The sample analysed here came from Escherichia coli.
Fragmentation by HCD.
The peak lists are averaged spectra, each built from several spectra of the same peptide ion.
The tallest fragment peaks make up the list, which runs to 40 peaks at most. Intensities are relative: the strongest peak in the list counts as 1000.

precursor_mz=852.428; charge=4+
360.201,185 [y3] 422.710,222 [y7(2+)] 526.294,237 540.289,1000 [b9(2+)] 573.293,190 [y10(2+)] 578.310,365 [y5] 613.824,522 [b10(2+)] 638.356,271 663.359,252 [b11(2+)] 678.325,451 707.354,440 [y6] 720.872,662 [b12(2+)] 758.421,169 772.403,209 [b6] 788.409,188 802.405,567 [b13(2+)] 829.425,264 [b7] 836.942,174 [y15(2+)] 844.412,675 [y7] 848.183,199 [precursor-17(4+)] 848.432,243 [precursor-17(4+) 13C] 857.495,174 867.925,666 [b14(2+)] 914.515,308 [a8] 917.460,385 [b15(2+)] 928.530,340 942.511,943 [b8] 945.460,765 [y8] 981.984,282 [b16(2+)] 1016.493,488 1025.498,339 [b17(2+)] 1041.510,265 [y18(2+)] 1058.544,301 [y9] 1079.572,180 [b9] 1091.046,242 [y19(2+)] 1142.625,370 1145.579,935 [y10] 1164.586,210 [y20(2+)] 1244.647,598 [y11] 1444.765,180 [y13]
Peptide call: FREPIEGIHFVDYMVESIVSLTHEAFGQR
P(correct): 99%
Also possible: n/a
PTMs: none | Chemical formula: C155H232N40O45S | Calculated mass: 3405.6816 Da | Cleavages seen: 20 of 28 | From protein: HTH-type transcriptional regulator UidR (uidR, P0ACT6) | Position in protein: 74-102 | Order not fixed by the main ion series: F1-E6, A25-F26, G27-R29